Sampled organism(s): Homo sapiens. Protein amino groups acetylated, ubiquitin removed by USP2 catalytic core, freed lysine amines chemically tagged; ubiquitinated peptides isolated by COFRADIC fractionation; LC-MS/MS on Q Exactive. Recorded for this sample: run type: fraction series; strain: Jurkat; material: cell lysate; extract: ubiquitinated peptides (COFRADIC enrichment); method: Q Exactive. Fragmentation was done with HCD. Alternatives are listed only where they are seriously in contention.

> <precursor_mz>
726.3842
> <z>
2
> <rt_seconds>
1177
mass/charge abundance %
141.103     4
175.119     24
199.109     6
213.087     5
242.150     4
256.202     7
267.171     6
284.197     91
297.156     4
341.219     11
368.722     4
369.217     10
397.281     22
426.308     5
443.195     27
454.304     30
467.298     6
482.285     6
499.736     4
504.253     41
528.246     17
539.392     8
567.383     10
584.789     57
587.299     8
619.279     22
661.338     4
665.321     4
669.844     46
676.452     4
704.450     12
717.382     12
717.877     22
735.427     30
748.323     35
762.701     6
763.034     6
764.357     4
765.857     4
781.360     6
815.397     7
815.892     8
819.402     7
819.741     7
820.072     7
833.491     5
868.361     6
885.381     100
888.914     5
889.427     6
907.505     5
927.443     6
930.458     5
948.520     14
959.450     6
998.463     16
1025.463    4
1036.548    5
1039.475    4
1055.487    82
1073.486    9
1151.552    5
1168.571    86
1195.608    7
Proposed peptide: [Acetyl]-IKLGIHEDSQNR
Conf.: strong
Alternative assignments: IK[Acetyl]LGIHEDSQNR, very weak
Too few site-determining ions to place the modification firmly.
Mods: acetylation on the N-terminus | Molecular formula: C61H102N20O21 | Monoisotopic mass: 1450.7528 Da | Precursor mass error: +0.7 ppm | Explained intensity: 74% | Protein match: Heat shock protein HSP 90-alpha (HSP90AA1, P07900) | Protein positions: 445-456 | Stretches of unproven order: I1-K2, S9-N11
Peak assignments under the best match: y1 = 175.119, a2 = 256.202, b2-NH3 = 267.171, b2 = 284.197, b3 = 397.281, a4 = 426.308, y7^2 = 443.195, b4 = 454.304, y8^2 = 499.736, y4 = 504.253, y9^2 = 528.246, a5 = 539.392, b5 = 567.383, y10^2 = 584.789, y5 = 619.279, a6 = 676.452, b6 = 704.450, precursor-H2O^2 = 717.382, precursor-NH3^2 = 717.877, y6 = 748.323, b7 = 833.491, y7-NH3 = 868.361, y7 = 885.381, b8 = 948.520, y8 = 998.463, y9 = 1055.487, y10-NH3 = 1151.552, y10 = 1168.571